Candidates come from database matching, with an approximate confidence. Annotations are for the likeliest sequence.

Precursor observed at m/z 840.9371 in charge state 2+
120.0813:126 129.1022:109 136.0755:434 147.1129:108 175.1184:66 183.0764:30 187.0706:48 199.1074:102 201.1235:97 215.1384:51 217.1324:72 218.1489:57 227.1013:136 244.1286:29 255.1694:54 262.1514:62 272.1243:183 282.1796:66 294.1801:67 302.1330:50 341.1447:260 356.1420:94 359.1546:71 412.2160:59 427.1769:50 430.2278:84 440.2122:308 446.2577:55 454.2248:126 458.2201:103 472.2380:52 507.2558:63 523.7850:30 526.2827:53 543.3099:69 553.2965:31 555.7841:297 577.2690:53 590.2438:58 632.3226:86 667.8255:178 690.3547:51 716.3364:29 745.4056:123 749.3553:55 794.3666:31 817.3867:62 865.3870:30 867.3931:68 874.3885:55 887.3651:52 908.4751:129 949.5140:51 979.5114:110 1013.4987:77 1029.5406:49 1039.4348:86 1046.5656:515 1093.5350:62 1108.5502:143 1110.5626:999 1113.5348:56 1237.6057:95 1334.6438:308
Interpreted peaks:
ion	m/z
y1 +K	147.1129
y4 +NM[Oxidation]V	507.2558
y6 +FY	817.3867
y8 +PV	1013.4987
y9 +P	1110.5626
y9^2	555.7841
b2 +IS	201.1235
b5 +VDG	472.2380
y1-18	129.1022
y8-64	949.5140
y9-64	1046.5656
y9-17	1093.5350
y9-64^2	523.7850
b3-18	282.1796
b5-18	454.2248
b6-18	553.2965
int(VDG)	272.1243
int(VPP)	294.1801
int(SVD)	302.1330
int(SVDG)	359.1546
imm F	120.0813
imm Y	136.0755
Rank 1: ISVDGVPPVFYNM[Oxidation]VK
Confidence: very high, 99%
Calculated mass: 1679.8593 Da
Bond coverage: 7 of 14
Source protein: Peptidase A1 domain-containing protein (100114169, A0A7M7G1X4)
Precursor neutral mass: 1679.860 Da
Stretches of unproven order: I1-S2, V3-G5, P8-V9, F10-Y11, N12-V14

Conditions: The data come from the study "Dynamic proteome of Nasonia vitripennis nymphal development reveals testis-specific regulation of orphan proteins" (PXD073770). The sample comes from Nasonia vitripennis. Enzymatic digestion was performed using trypsin. The measurements were made on Q Exactive HF.